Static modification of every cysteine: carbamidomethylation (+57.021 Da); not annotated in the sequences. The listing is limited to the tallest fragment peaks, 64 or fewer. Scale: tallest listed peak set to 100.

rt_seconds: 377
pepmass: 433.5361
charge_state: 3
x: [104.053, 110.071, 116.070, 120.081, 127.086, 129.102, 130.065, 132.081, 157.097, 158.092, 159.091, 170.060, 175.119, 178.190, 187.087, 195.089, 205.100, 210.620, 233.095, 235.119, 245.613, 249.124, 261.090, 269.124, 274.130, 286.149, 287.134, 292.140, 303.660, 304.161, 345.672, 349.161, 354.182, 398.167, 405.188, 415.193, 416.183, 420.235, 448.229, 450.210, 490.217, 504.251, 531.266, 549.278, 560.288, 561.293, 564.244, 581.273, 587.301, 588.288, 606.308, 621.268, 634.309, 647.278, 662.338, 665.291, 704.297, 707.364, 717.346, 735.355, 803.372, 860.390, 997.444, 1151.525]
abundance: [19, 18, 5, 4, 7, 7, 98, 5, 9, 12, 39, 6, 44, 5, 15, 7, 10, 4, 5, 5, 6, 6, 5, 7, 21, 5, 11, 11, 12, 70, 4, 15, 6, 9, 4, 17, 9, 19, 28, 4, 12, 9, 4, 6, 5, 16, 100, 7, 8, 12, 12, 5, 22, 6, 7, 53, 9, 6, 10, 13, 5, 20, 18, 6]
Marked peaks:
y4+: 564.244
y2+: 304.161
y5+: 665.291
y1+: 175.119
immonium W: 159.091
b5+: 448.229
b6+: 634.309
b3-H2O+: 274.130
immonium M: 104.053
a5+: 420.235
immonium H: 110.071
y3-H2O+: 415.193
b4+: 349.161
b7+: 735.355
y1-NH3+: 158.092
y2-NH3+: 287.134
b3+: 292.140
int. TM-CO: 205.100
b7-H2O+: 717.346
int. GV: 157.097
a2+: 127.086
int. GV-CO: 129.102
int. HG: 195.089
y5-H2O+: 647.278
a7+: 707.364
int. TM: 233.095
int. PH: 235.119
int. ME: 261.090
y2-H2O+: 286.149
Interpretation: GPHGVWTMEER
Conf.: 0.99
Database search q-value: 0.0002

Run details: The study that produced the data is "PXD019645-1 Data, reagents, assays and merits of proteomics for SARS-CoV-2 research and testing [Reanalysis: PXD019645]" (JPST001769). The protease used was trypsin. The peptides were measured on Orbitrap Fusion Lumos.